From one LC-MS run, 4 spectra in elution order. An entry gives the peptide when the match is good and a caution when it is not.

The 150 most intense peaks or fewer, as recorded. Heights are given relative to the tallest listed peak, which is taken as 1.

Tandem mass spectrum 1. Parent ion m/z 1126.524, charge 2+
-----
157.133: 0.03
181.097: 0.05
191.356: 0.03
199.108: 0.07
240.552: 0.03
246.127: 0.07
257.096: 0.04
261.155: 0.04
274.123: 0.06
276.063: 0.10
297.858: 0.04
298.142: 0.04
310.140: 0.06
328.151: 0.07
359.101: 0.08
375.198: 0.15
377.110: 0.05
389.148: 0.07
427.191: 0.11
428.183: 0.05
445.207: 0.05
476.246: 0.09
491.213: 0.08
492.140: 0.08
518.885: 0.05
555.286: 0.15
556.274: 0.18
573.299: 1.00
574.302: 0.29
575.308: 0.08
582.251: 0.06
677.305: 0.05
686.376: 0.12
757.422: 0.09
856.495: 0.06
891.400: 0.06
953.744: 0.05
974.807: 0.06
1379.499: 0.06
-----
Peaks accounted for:
y_2 +NK 261.16
y_3 +N 375.20
y_4 +T 476.25
y_5 +P 573.30
y_6 +I 686.38
y_7 +A 757.42
y_8 +V 856.50
b_2 +LC[Carbamidomethyl] 274.12
b_3 +D 389.15
y_5-H2O 555.29
y_5-NH3 556.27
a_2 246.13
internal-PT-H2O 181.10
internal-PT 199.11
internal-C[Carbamidomethyl]D 276.06
internal-PTE-H2O 310.14
internal-PTE 328.15
internal-C[Carbamidomethyl]DT-H2O 359.10
internal-C[Carbamidomethyl]DT 377.11
internal-PTNN 427.19
internal-PTEY 491.21
internal-C[Carbamidomethyl]DTD 492.14
y_5 isotope 574.30
y_5 2nd isotope 575.31
Best candidate: LC[Carbamidomethyl]DTDSPTEYVDVAIPTNNK
Confidence: 90%
Formula: C95H150N24O37S; Matched intensity: 82%; Bond coverage: 9 of 19; Taxon: Madurella mycetomatis

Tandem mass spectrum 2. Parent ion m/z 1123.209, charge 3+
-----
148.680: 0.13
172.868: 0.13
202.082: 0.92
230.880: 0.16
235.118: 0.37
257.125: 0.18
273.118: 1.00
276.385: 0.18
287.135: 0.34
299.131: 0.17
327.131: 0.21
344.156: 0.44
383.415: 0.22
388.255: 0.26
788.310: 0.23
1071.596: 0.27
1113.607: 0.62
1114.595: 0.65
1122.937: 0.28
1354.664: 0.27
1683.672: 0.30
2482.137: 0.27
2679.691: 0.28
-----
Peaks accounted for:
y_3 +LQK 388.26
y_9 1113.61
b_2 +SN 202.08
b_3 +A 273.12
b_4 +A 344.16
b_4-NH3 327.13
internal-PH 235.12
internal-NAA 257.13
internal-TGQ 287.14
Best candidate: SNAAYATGQLIYNSTDGNTYFPHYNTILQK picked at isotope +2
Confidence: 55%

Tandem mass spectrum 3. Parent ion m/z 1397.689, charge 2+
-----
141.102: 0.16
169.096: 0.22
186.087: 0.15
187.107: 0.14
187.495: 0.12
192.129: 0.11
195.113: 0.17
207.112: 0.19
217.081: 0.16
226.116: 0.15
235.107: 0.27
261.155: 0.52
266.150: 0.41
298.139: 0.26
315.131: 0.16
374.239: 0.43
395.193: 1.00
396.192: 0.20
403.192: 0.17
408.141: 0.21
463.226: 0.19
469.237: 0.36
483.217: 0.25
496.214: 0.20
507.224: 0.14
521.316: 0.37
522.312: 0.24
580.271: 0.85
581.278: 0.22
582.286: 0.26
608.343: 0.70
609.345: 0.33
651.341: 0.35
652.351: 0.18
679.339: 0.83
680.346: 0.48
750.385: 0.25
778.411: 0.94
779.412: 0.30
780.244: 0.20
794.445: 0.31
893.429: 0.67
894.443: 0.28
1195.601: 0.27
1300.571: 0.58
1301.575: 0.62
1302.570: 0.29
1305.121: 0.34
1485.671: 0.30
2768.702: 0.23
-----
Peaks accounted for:
y_2 +NK 261.16
y_3 +L 374.24
y_4 +F 521.32
y_5 +S 608.34
y_7 +SV 794.45
y_11 1195.60
y_5 isotope 609.35
Best candidate: IAPPAEGQVVDYEDLANSESVSFLNK picked at isotope +2
Confidence: 55%

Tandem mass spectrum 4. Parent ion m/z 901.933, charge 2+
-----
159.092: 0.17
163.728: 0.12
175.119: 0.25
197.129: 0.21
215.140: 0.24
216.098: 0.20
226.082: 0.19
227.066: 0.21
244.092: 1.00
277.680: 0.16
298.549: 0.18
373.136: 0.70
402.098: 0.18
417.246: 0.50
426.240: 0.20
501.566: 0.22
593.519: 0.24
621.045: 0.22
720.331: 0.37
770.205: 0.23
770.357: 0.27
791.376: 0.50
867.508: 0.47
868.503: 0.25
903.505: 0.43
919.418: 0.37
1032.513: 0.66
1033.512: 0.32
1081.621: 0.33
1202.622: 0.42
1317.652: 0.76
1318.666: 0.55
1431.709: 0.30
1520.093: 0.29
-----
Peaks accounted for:
y_1 +R 175.12
y_3 +LE 417.25
y_6 +MGD 720.33
y_7 +A 791.38
y_9 +LQ 1032.51
y_11 +GI 1202.62
y_12 +N[Deamidated] 1317.65
b_2 +NE 244.09
b_3 +E 373.14
b_2-H2O 226.08
b_2-NH3 227.07
a_2 216.10
y_9 isotope 1033.51
y_12 isotope 1318.67
Best candidate: NEELN[Deamidated]GILQAMGDLER
Confidence: 90%
Formula: C74H123N21O29S; Matched intensity: 57%; Bond coverage: 9 of 15; Taxon: Madurella mycetomatis

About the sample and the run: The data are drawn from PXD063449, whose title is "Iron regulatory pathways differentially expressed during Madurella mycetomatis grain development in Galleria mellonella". Source species: Madurella mycetomatis. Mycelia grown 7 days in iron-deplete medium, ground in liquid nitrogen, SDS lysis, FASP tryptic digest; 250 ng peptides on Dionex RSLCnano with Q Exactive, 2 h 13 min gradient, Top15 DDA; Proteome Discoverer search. The sample: strain: MM55; material: mycelia; treatment: iron limitation; time: 7 days; medium: iron-deplete yeast nitrogen base with glucose and glutamine, pH 6.5; extract: SDS lysate, FASP tryptic digest. Enzymatic digestion was performed using trypsin. Mass spectrometer: Q Exactive. Fragmentation method: HCD.